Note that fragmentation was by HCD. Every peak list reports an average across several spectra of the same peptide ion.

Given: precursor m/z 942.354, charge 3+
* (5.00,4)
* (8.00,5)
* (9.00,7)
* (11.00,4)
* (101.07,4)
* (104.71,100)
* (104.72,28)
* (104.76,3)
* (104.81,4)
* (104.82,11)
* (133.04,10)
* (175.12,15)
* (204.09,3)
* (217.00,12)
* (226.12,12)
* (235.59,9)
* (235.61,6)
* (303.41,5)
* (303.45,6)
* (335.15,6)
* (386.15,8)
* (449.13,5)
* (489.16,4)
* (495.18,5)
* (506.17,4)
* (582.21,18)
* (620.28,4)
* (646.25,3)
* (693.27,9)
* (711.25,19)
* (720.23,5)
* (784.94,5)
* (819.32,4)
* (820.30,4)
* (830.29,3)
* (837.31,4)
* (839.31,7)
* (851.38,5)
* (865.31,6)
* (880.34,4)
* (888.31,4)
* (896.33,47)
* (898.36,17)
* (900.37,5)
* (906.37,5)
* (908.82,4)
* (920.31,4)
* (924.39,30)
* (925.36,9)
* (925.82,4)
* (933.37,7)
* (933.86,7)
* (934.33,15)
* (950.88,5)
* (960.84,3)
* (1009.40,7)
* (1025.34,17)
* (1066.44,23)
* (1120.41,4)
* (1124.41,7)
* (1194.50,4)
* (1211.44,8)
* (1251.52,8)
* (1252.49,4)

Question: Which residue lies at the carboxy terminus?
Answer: Residue: arginine (R).

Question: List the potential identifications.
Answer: VSSC(+57.02)C(+57.02)GSVC(+57.02)SDQSC(+57.02)GQGLGQESC(+57.02)C(+57.02)R
Confidence in the match: 99%

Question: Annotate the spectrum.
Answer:
175.12 → y1
335.15 → y2
495.18 → y3
582.21 → y4
711.25 → y5
839.31 → y6
896.33 → y7
1066.44 → y9
1194.50 → y10
1251.52 → y11
819.32 → b8-H2O
101.07 → Q immonium
133.04 → C(cam) immonium

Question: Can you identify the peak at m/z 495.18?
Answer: The m/z 495.18 peak is y3, meaning the last 3 residues (CCR), charge 1+.